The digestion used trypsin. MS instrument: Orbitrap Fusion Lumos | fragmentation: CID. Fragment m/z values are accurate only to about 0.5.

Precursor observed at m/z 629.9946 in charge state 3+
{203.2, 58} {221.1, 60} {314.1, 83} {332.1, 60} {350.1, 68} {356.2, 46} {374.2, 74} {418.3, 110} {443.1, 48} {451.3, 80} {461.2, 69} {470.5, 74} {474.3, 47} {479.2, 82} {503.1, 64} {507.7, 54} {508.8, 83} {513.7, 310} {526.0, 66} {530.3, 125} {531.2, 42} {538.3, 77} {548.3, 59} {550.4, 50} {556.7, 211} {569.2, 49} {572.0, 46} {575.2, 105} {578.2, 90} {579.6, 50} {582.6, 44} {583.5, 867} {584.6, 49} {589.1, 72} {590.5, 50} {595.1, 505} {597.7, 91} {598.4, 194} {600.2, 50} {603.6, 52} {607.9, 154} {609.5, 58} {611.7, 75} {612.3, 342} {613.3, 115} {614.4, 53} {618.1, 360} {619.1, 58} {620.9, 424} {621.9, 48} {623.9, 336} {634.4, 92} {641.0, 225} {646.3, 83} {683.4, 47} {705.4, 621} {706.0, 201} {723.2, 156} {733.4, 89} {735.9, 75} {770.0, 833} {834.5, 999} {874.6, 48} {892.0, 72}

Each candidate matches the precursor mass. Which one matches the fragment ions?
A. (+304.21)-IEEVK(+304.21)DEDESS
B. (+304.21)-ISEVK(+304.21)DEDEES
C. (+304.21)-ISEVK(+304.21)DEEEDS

Option C. Count the b and y ions that match: 3 for A, 12 for B and 16 for C.

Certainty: firm, 99%
Assigned peaks: 834.5 (b(9)(2+)) | 583.5 (b(5)(2+)) | 770.0 (b(8)(2+)) | 705.4 (b(7)(2+)) | 623.9 (precursor-18(3+)) | 641.0 (b(6)(2+)) | 723.2 (y(6)) | 418.3 (b(1)) | 634.4 (b(3)) | 578.2 (y(7)(2+)) | 733.4 (b(4)) | 479.2 (y(4)) | 735.9 (y(10)(2+)) | 892.0 (b(10)(2+)) | 461.2 (y(4)-18) | 350.1 (y(3)) | 221.1 (y(2)) | 332.1 (y(3)-18) | 203.2 (y(2)-18)